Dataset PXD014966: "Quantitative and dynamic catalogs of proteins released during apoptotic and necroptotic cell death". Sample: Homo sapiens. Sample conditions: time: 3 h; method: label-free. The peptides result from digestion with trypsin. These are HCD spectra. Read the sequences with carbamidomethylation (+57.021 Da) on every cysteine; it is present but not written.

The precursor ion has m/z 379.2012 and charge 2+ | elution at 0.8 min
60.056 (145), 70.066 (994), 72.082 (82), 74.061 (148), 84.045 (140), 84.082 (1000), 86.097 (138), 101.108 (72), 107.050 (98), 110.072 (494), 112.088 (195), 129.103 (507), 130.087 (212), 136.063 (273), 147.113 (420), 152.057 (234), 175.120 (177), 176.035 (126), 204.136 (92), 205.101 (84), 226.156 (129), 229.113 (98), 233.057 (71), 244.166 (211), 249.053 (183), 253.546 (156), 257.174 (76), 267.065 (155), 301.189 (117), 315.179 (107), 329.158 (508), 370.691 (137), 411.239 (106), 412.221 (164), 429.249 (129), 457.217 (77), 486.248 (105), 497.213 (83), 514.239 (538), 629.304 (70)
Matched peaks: 70.066 is imm P; 84.045 is imm Q-NH3; 84.082 is imm K-NH3; 101.108 is imm K; 112.088 is imm R-NH3; 129.103 is y1-H2O; 130.087 is y1-NH3; 147.113 is y1; 226.156 is y2-H2O; 229.113 is b4(2+); 244.166 is y2; 301.189 is y3; 329.158 is b3; 370.691 is p-NH3(2+); 411.239 is y4-H2O; 412.221 is y4-NH3; 429.249 is y4; 457.217 is b4; 486.248 is a5; 497.213 is b5-NH3; 514.239 is b5
Leading candidate: RGDQGPK
Probability: 0.98
Modified residues: none; Formula: C30H52N12O11; Calculated monoisotopic mass: 756.3879 Da; Intensity explained: 67%; Bonds covered: 4 of 6; From protein: Eukaryotic translation initiation factor 4 gamma 1 (EIF4G1, Q04637); Residues: 994-1000; Neutral mass: 756.388 Da; Order taken from the database: R1-D3